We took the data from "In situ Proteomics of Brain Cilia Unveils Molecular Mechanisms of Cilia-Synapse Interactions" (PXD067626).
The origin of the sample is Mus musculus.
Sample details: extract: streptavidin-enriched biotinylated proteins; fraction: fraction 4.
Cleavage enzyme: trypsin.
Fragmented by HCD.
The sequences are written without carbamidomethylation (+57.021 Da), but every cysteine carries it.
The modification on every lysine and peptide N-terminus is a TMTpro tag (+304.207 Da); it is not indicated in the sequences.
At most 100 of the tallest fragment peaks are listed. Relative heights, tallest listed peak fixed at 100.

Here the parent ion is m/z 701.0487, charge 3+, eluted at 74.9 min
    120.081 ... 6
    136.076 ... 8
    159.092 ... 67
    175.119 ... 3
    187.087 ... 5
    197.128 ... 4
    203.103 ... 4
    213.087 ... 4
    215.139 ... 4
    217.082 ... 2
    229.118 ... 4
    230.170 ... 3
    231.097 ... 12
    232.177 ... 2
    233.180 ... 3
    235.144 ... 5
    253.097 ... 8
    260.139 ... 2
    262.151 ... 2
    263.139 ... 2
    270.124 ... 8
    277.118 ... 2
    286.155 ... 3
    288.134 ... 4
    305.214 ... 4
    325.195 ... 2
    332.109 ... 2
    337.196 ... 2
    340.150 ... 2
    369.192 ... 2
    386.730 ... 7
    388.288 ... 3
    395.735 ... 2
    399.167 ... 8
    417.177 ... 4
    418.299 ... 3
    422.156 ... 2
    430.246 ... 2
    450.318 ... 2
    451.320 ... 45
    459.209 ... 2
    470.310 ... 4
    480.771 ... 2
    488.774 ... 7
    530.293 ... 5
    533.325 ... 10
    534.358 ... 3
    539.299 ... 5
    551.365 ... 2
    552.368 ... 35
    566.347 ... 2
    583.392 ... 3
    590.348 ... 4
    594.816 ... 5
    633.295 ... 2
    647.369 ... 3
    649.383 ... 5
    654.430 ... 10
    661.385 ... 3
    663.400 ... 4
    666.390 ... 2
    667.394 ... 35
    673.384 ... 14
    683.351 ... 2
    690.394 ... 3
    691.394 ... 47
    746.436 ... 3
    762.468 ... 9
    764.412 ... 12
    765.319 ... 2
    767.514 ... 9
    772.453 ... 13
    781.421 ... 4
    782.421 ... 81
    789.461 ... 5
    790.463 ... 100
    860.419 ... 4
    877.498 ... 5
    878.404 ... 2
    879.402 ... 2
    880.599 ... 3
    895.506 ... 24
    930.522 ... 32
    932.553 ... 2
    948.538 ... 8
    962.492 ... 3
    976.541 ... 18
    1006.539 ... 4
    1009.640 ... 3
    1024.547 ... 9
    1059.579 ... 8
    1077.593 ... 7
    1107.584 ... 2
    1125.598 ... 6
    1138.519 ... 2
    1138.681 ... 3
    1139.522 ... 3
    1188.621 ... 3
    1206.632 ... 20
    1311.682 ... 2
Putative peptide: LDGTVWTEIDDTK
Estimated confidence: 99%
Other candidates: nothing close
Molecular formula: C81[13C]14H151N17[15N]4O31 | From protein: Disheveled-associated activator of morphogenesis 1 (Daam1, Q8BPM0) | Species: Mus musculus | Precursor neutral mass: 2100.124 Da | Order taken from the database: none
Assigned peaks: y1 = 451.320; y2 = 552.368; y3 = 667.394; y4 = 782.421; y5 = 895.506; y6 = 1024.547; y7 = 1125.598; y8 = 1311.682; b1 = 418.299; b2 = 533.325; b3 = 590.348; b4 = 691.394; b5 = 790.463; b6 = 976.541; b7 = 1077.593; b8 = 1206.632; y2-18 = 534.358; y3-18 = 649.383; y3-18^2 = 325.195; y4-18 = 764.412; y5-18 = 877.498; y6-18 = 1006.539; y7-18 = 1107.584; b4-18 = 673.384; b5-18 = 772.453; b7-18 = 1059.579; b8-18 = 1188.621; a4 = 663.400; a5 = 762.468; int(TE-28) = 203.103; int(TE-18) = 213.087; int(DT) = 217.082; int(ID) = 229.118; int(TE) = 231.097; int(WT-28) = 260.139; int(WT-18) = 270.124; int(VW) = 286.155; int(WT) = 288.134; int(DDT) = 332.109; int(WTE-18) = 399.167; int(WTE) = 417.177; int(TEID) = 459.209; imm W = 159.092; intact tag = 305.214